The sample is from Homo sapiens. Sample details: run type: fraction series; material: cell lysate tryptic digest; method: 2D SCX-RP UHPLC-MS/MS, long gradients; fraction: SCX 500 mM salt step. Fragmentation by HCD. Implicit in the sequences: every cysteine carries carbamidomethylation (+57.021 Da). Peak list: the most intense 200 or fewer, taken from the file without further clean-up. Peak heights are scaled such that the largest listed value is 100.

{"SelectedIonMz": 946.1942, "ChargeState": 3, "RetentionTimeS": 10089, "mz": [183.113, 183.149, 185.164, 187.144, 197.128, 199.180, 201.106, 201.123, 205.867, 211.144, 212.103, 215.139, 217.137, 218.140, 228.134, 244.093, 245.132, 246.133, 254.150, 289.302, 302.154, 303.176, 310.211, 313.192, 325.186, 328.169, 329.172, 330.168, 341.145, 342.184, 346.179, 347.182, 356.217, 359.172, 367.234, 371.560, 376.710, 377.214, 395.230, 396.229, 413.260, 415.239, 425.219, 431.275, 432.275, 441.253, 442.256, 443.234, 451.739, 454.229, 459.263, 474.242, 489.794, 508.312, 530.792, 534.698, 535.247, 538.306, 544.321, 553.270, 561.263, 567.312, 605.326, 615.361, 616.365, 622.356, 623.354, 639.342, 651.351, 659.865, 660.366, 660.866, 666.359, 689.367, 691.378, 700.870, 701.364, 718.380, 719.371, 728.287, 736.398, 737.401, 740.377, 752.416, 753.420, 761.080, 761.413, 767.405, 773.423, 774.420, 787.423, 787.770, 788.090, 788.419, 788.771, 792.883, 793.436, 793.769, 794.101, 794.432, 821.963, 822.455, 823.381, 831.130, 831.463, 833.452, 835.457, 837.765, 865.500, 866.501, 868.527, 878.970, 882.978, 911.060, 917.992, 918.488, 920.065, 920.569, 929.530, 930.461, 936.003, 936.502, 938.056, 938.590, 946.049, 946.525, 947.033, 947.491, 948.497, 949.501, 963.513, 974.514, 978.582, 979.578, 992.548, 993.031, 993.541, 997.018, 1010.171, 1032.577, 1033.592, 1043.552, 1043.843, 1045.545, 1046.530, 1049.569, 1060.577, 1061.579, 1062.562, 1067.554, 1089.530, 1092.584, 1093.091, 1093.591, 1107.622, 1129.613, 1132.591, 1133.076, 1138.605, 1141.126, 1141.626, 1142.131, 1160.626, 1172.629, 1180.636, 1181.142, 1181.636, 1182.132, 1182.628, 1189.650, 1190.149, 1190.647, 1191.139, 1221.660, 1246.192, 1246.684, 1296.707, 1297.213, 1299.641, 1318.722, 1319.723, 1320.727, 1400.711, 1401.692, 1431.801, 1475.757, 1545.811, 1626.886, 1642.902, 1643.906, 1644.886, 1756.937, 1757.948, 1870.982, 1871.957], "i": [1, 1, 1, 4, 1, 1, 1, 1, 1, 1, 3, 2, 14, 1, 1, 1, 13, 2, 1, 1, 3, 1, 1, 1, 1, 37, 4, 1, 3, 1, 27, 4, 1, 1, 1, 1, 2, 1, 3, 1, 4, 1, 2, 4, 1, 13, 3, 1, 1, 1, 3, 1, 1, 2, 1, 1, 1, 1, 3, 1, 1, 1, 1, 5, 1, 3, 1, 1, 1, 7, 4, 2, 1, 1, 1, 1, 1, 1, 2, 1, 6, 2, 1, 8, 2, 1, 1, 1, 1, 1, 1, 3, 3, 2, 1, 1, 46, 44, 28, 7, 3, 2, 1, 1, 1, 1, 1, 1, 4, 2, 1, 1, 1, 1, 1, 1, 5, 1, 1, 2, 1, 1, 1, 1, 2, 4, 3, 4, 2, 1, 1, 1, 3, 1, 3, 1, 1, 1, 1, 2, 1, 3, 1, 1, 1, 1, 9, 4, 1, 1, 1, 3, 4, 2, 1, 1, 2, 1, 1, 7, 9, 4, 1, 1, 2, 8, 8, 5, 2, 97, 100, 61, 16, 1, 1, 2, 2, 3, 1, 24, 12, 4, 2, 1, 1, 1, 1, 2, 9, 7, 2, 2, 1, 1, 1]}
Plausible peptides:
1. MITIPPSILNNPNIPNEIIHALQAGR (high, 99%)
Molecular formula: C126H210N36O36S
Monoisotopic mass: 2835.5429 Da
Precursor mass error: +6.3 ppm
Explained intensity: 71%
From protein: Heterogeneous nuclear ribonucleoprotein M (HNRNPM, P52272)
Location: 176-201
Neutral mass: 2835.561 Da
Order not shown by the fragments: M1-I2, S7-I8, L22-Q23, A24-R26
Fragment assignments:
183.113	int. SI-H2O
183.149	int. IP-CO
187.144	int. IT-CO
197.128	int. IT-H2O
201.123	int. SI
211.144	int. IP
212.103	int. NP
215.139	int. IT
217.137	a2
218.140	a2 isotope
228.134	int. LN
244.093	int. NE
245.132	b2
246.133	b2 isotope
303.176	y3
325.186	int. PNI
328.169	b3-H2O
329.172	b3-H2O isotope
341.145	int. PNE
346.179	b3
347.182	b3 isotope
356.217	int. EII
376.710	y7^2
377.214	y7^2 isotope
395.230	int. IPPS
396.229	int. IPPS isotope
441.253	b4-H2O
442.256	b4-H2O isotope
454.229	int. IPNE
459.263	b4
489.794	y9^2
508.312	int. PPSIL
538.306	b5-H2O
544.321	y5
567.312	int. PNEII
615.361	y6
616.365	y6 isotope
622.356	int. PPSILN
623.354	int. PPSILN isotope
639.342	int. PSILNN
651.351	y12-NH3^2
659.865	y12^2
660.366	y12^2 isotope
660.866	y12^2 2nd isotope
752.416	y7
753.420	y7 isotope
773.423	y14^2
821.963	y15^2
831.130	y23^3
831.463	y23^3 isotope
865.500	y8
866.501	y8 isotope
878.970	y16^2
936.003	y17^2
936.502	y17^2 isotope
978.582	y9
979.578	y9 isotope
992.548	y18^2
1092.584	y20^2
1093.091	y20^2 isotope
1093.591	y20^2 2nd isotope
1107.622	y10
1138.605	b21-NH3^2
1141.126	y21^2
1141.626	y21^2 isotope
1142.131	y21^2 2nd isotope
1180.636	y22-H2O^2
1181.142	y22-NH3^2
1181.636	y22-NH3^2 isotope
1182.132	y22-NH3^2 2nd isotope
1182.628	y22-NH3^2 3rd isotope
1189.650	y22^2
1190.149	y22^2 isotope
1190.647	y22^2 2nd isotope
1191.139	y22^2 3rd isotope
1221.660	y11
1246.192	y23^2
1246.684	y23^2 isotope
1296.707	y24^2
1297.213	y24^2 isotope
1318.722	y12
1319.723	y12 isotope
1320.727	y12 2nd isotope
1431.801	y13
1642.902	y15
1643.906	y15 isotope
1756.937	y16
1757.948	y16 isotope
1870.982	y17